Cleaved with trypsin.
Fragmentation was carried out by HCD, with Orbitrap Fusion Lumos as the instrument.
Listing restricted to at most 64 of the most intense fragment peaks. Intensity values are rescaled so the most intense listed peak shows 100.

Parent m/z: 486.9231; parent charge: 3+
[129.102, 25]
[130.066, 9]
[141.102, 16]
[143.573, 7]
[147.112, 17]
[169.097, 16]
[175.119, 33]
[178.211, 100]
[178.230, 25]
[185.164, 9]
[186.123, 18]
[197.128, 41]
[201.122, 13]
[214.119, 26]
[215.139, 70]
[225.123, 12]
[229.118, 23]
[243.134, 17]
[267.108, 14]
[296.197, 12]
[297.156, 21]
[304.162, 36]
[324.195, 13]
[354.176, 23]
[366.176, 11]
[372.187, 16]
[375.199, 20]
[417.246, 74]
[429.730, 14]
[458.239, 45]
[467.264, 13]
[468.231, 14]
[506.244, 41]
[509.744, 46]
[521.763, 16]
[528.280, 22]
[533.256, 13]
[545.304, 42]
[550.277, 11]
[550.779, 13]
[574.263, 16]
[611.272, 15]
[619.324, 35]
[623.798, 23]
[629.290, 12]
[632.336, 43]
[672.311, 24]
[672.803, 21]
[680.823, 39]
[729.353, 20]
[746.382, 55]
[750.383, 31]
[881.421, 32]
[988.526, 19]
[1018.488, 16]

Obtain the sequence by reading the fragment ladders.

The 3+ precursor ion, m/z 486.9231, has neutral mass 1457.747 Da.

y series, reading in from the C-terminus, initial value water plus a proton (19.018):
y1 175.119: +156.101 = R
y2 304.162: +129.043 = E
y3 417.246: +113.084 = L/I
y4 545.304: +128.058 = Q
y5 632.336: +87.032 = S
y6 746.382: +114.046 = N
y 988.526: +242.144 = a gap, perhaps E + L/I, or K + N
Last y -> MH+ (whole peptide): 470.23 = a gap, not read here

These steps get as far as <470.23><242.144>NSQLER, leaving the gaps open. I and L are not distinguished.

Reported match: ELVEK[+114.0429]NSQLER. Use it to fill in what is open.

470.23: ELVE, 470.238 by calculation
242.144: K[+114.0429], 242.138 by calculation
The peptide's calculated mass is 1457.747 Da.

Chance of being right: 99%
Assignments:
417.246: y3
215.139: a2
746.382: y6
632.336: y5
545.304: y4
304.162: y2
175.119: y1
528.280: y4-NH3
729.353: y6-NH3
988.526: y7
243.134: b2
521.763: b8++
550.779: y8-H2O++ M+1
324.195: b3-H2O
225.123: b2-H2O
550.277: y8-H2O++